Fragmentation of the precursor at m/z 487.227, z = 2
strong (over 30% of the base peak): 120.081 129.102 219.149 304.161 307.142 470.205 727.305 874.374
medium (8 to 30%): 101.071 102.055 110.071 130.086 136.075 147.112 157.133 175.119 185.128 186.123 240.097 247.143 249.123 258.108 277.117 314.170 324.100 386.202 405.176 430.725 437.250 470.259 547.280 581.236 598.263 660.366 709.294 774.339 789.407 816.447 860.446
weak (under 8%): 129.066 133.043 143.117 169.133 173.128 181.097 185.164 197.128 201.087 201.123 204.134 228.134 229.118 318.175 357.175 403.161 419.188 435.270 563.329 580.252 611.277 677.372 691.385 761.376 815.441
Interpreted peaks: {"101.071": "immonium Q", "102.055": "immonium E", "120.081": "immonium F", "129.102": "y1-18", "130.086": "y1-17", "133.043": "immonium C(cam)", "136.075": "immonium Y", "147.112": "y1", "219.149": "a2", "240.097": "internal EQ-18", "247.143": "b2", "249.123": "internal FE-28", "258.108": "internal EQ", "277.117": "internal FE", "307.142": "y2", "324.100": "internal YC[+57.0215]", "405.176": "internal FEQ", "470.205": "y3", "580.252": "y4-18", "581.236": "y4-17", "598.263": "y4", "709.294": "y5-18", "727.305": "y5", "874.374": "y6"}
Best match: VFEQYC[+57.0215]K 99%
Chemical formula: C44H64N10O13S
Theoretical neutral mass: 972.4375 Da
Explained intensity: 61%
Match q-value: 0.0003
Protein: Lamin-A-like isoform X2 (LOC116306100, A0A6P8IXY5)
Position in protein: 546-552
Precursor neutral mass: 972.439 Da

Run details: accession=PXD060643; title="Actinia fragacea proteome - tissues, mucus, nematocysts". Sample: Actinia fragacea. Experimental condition: material: nematocysts; extract: SDT buffer protein extract, trypsin digest. The enzyme used for digestion was trypsin. Mass spectrometer: Q Exactive HF.